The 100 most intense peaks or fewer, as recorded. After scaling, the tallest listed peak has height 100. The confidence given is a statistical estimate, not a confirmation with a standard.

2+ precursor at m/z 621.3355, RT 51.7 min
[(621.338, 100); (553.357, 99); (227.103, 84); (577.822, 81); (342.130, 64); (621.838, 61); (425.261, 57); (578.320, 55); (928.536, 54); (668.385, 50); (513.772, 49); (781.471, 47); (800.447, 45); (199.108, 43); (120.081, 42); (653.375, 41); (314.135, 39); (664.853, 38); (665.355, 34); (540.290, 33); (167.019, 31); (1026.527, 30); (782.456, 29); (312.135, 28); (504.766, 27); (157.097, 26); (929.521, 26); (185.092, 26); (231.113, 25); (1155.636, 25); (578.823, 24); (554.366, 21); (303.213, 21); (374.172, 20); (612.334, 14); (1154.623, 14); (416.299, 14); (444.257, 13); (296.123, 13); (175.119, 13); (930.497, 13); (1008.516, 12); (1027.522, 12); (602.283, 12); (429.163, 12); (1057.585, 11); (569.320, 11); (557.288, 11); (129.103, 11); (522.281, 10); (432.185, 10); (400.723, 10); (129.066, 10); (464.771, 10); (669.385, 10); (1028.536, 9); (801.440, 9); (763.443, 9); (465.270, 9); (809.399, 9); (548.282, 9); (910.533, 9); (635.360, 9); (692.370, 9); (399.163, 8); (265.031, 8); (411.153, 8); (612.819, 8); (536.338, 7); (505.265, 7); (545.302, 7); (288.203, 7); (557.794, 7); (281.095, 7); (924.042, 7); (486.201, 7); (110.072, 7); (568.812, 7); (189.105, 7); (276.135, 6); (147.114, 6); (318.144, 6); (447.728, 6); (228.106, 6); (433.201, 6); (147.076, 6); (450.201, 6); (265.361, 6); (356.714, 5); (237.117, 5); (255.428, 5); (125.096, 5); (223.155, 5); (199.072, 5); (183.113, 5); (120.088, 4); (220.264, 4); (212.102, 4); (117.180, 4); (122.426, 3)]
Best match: SPEFLDHIRK (secure)
Precursor error: +0.0 ppm
Bond coverage: 9 of 9
Protein match: Neuroglobin (NGB, Q9NPG2)
Organism: Homo sapiens
Observed mass: 1240.656 Da
Stretches of unproven order: none
Matched peaks: 147.11 (y1), 303.21 (y2), 416.30 (y3), 553.36 (y4), 668.39 (y5), 781.47 (y6), 928.54 (y7), 464.77 (y7(2+)), 1057.59 (y8), 1154.62 (y9), 577.82 (y9(2+)), 185.09 (b2), 314.14 (b3), 548.28 (b9(2+)), 129.10 (y1-H2O), 536.34 (y4-NH3), 910.53 (y7-H2O), 568.81 (y9-H2O(2+)), 296.12 (b3-H2O), 157.10 (a2), 612.33 (parent-H2O(2+)), 612.82 (parent-NH3(2+)), 621.34 (parent(2+)), 374.17 (internal PEF), 522.28 (internal DHIR), 602.28 (internal PEFLD), 110.07 (imm H), 120.08 (imm F), 465.27 (y7(2+) 13C), 578.32 (y9(2+) 13C), 578.82 (y9(2+) 13C2), 621.84 (parent(2+) 13C), 669.39 (y5 13C)

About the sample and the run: Sample: Homo sapiens. Which fragmentation method? HCD.